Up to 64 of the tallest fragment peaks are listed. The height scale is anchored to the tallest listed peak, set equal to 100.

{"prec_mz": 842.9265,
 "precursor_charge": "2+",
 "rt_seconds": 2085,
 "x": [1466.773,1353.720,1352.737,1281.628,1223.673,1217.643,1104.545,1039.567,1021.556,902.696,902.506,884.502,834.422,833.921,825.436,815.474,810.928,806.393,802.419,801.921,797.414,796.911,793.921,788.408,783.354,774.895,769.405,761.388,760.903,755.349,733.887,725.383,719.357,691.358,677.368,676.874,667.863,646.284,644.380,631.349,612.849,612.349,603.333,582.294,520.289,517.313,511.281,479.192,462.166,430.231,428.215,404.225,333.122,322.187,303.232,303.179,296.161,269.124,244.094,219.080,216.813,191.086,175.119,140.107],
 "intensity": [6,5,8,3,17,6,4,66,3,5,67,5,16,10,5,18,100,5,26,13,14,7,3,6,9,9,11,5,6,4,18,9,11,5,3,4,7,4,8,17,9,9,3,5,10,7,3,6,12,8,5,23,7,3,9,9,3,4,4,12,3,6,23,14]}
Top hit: M[Oxidation]ANEK[Propionyl]HSK[Propionyl]NITQR (confidence 90%)
Mods: oxidation on M1, propionylation on K5 and propionylation on K8
Calculated monoisotopic mass: 1683.8363 Da
Precursor error: +1.3 ppm
Explained intensity: 75%
Bond coverage: 12 of 12
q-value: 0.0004
Stretches of unproven order: none
Assigned peaks: [(175.119, "y1"), (191.086, "a2"), (219.080, "b2"), (244.094, "internal NE"), (269.124, "b3-CH4SO"), (303.179, "y2"), (322.187, "internal K[Propionyl]H"), (333.122, "b3"), (404.225, "y3"), (428.215, "internal NEK[Propionyl]"), (462.166, "b4"), (511.281, "y8-H2O^2+"), (517.313, "y4"), (520.289, "y8^2+"), (603.333, "y9-H2O^2+"), (612.349, "y9^2+"), (612.849, "y9^2+ iso1"), (631.349, "y5"), (646.284, "b5"), (667.863, "y10-H2O^2+"), (676.874, "y10^2+"), (725.383, "y11-NH3^2+"), (733.887, "y11^2+"), (755.349, "a6"), (760.903, "y12-NH3^2+"), (769.405, "y12^2+"), (783.354, "b6"), (810.928, "p-CH4SO^2+"), (815.474, "y6"), (833.921, "p-H2O^2+"), (834.422, "p-NH3^2+"), (884.502, "y7-H2O"), (902.506, "y7"), (1021.556, "y8-H2O"), (1039.567, "y8"), (1104.545, "b9-CH4SO"), (1223.673, "y9"), (1281.628, "b10"), (1352.737, "y10"), (1466.773, "y11")]

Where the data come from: This one is from Homo sapiens. Protein cleavage by trypsin. Run on Q Exactive HF, fragmented with HCD.